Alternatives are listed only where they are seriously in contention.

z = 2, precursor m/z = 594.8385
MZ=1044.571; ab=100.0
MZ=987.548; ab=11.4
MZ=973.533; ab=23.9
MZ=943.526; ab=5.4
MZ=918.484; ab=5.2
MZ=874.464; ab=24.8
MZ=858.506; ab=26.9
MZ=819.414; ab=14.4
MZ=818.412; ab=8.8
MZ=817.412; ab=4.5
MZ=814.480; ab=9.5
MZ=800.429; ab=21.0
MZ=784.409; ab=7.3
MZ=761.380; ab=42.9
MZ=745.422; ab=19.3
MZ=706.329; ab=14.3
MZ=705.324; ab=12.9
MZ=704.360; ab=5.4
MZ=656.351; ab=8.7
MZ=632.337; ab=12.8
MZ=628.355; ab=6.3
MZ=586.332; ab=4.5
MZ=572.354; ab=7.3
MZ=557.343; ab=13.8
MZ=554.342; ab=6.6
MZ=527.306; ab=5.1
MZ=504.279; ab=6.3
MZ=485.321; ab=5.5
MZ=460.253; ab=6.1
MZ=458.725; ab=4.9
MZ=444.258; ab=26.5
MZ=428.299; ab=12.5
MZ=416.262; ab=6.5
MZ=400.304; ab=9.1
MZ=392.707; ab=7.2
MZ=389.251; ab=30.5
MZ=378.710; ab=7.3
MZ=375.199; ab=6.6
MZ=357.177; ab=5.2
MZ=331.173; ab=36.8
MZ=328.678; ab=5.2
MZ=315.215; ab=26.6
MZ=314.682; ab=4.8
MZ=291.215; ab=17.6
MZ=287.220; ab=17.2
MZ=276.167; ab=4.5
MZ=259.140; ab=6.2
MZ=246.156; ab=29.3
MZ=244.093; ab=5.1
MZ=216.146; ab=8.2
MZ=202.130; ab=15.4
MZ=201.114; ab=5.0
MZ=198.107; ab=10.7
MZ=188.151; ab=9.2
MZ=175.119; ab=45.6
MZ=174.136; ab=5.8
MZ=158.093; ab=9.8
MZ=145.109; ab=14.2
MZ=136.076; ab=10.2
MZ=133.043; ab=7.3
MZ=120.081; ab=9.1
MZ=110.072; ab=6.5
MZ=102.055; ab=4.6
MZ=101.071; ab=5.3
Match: [+144.1021]-GLLGSLEEAR
Probability: 99%
Modifications: an iTRAQ 4-plex tag on the N-terminus
Formula: C48[13C]3H89N14[15N]O17
Monoisotopic mass: 1187.6632 Da
Backbone bonds with an ion: 8 of 9
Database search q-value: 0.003
Precursor neutral mass: 1187.662 Da
Stretches of unproven order: L6-E7
Assigned peaks:
102.055: imm E
145.109: whole tag
158.093: y1-NH3+
174.136: a1+
175.119: y1+
202.130: b1+
246.156: y2+
287.220: a2+
315.215: b2+
375.199: y3+
400.304: a3+
428.299: b3+
485.321: b4+
554.342: b5-H2O+
572.354: b5+
586.332: p-NH3++
704.360: y6+
761.380: y7+
814.480: b7+
874.464: y8+
943.526: b8+
987.548: y9+

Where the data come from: Derived from Mus musculus. The sample: material: sperm; itraq mix: Cmtm4 knockout and wild type. The proteins had been digested by trypsin. Data acquired on Q Exactive.